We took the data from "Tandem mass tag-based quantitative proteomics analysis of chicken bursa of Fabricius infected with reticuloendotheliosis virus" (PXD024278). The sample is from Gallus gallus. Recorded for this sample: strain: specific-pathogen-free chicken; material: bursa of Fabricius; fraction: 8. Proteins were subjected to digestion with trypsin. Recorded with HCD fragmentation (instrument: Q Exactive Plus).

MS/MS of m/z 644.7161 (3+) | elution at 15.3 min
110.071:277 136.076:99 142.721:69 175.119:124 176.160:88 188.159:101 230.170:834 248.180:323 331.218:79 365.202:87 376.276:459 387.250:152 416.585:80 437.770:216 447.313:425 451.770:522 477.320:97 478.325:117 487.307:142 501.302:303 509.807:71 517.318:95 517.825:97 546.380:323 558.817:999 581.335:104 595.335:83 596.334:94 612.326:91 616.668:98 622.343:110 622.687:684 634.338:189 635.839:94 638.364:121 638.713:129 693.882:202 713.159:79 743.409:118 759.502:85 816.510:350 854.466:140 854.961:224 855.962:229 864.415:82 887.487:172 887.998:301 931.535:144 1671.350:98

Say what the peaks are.
tag ion: 230.170
y1: 376.276
b3(2+): 387.250
y2: 447.313
b4(2+): 451.770
b5(2+): 501.302
y3: 546.380
b6(2+): 558.817
b8-NH3(2+): 635.839
precursor-H2O(3+): 638.713
b9(2+): 693.882
b10(2+): 743.409
y5: 759.502
y6: 816.510
y7: 931.535

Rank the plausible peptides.
[TMT6plex]-K[TMT6plex]GEEVDGNVVAK[TMT6plex], 99%